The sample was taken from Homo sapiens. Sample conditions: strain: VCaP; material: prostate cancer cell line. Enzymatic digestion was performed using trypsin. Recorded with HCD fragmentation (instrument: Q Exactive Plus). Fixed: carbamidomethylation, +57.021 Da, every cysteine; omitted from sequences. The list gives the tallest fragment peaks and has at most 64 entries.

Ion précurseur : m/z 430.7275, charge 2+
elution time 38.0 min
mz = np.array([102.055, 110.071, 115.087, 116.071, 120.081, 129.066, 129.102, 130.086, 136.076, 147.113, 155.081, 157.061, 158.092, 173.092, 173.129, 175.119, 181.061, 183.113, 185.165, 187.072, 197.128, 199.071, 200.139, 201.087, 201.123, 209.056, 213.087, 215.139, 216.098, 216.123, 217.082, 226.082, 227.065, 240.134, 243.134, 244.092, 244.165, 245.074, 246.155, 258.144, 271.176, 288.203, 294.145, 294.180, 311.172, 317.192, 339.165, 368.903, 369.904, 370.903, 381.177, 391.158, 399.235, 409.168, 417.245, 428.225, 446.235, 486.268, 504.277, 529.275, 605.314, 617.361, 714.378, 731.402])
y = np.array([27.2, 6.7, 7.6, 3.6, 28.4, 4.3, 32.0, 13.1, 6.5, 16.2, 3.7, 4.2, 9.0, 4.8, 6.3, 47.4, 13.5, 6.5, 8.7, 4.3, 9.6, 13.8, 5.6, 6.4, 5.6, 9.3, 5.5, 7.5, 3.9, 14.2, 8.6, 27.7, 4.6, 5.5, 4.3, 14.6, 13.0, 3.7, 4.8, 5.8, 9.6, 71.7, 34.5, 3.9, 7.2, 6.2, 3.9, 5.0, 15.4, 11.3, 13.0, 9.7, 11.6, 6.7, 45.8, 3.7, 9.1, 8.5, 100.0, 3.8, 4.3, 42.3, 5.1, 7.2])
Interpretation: ENLSELR [99%]
Elemental formula: C35H61N11O14
Theoretical neutral mass: 859.4399 Da
Explained intensity: 57%
Bond coverage: 6 of 6
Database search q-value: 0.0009
Protein: Transmembrane channel-like protein 5 (TMC5, Q6UXY8)
Taxon: Homo sapiens
Precursor neutral mass: 859.440 Da
Ions assigned:
504.277  y4
288.203  y2
175.119  y1
417.245  y3
617.361  y5
226.082  b2-H2O
102.055  a1
244.092  b2
199.071  SE-H2O internal
399.235  y3-H2O
271.176  y2-NH3
158.092  y1-NH3
217.082  SE internal
486.268  y4-H2O
215.139  EL-CO internal
731.402  y6
183.113  LS-H2O internal
173.129  LS-CO internal
201.123  LS internal
714.378  y6-NH3
227.065  b2-NH3
243.134  EL internal
216.098  a2
339.165  b3-H2O